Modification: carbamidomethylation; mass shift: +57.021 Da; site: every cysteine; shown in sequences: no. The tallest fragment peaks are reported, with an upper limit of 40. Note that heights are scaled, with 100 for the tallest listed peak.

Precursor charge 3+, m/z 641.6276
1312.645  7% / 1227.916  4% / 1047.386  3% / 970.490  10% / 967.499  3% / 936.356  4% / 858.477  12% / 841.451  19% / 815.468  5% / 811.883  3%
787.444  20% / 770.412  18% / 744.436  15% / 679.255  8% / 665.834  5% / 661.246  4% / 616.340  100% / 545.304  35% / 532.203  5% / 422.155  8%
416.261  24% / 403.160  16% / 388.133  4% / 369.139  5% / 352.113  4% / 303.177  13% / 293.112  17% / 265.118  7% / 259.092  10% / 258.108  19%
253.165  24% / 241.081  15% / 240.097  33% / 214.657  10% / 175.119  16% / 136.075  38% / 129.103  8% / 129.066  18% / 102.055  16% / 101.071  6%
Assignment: EQYEEEQEAK(carb)AELQR 90%
Modifications: carbamylation on K10 | Molecular formula: C79H123N23O33 | Precursor error: -2.3 ppm | Intensity explained: 81% | Bond coverage: 10 of 14 | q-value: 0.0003 | Observed mass: 1921.861 Da | Residues whose order the peaks leave open: E1-Q2, Y3-E5, E6-Q7
Assigned peaks:
1312.645  7% [?] / 1227.916  4% [?] / 1047.386  3% [b8-18] / 970.490  10% [y8-17] / 967.499  3% [?] / 936.356  4% [b7] / 858.477  12% [y7] / 841.451  19% [y7-17] / 815.468  5% [?] / 811.883  3% [?]
787.444  20% [y6] / 770.412  18% [y6-17] / 744.436  15% [?] / 679.255  8% [b5] / 665.834  5% [?] / 661.246  4% [b5-18] / 616.340  100% [y5] / 545.304  35% [y4] / 532.203  5% [b4-18] / 422.155  8% [YEE internal]
416.261  24% [y3] / 403.160  16% [b3-18] / 388.133  4% [EEE internal] / 369.139  5% [?] / 352.113  4% [?] / 303.177  13% [y2] / 293.112  17% [YE internal] / 265.118  7% [YE-28 internal] / 259.092  10% [EE internal] / 258.108  19% [b2]
253.165  24% [?] / 241.081  15% [b2-17] / 240.097  33% [b2-18] / 214.657  10% [?] / 175.119  16% [y1] / 136.075  38% [immonium Y] / 129.103  8% [?] / 129.066  18% [?] / 102.055  16% [a1] / 101.071  6% [immonium Q]

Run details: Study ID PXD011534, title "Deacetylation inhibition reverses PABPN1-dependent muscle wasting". Taxon: Mus musculus. The study asks how reduced PABPN1 levels cause muscle wasting by comparing proteome and acetylome of mouse muscles expressing shRNA against PABPN1 with control muscles. Acetylated peptides were enriched with anti-acetyl-lysine beads and analysed alongside total proteomes. Sample details: genotype: PABPN1 knockdown (shRNA); extract: acetyl-lysine peptide enrichment. Digestion was done with trypsin. Mass spectrometer: Q Exactive.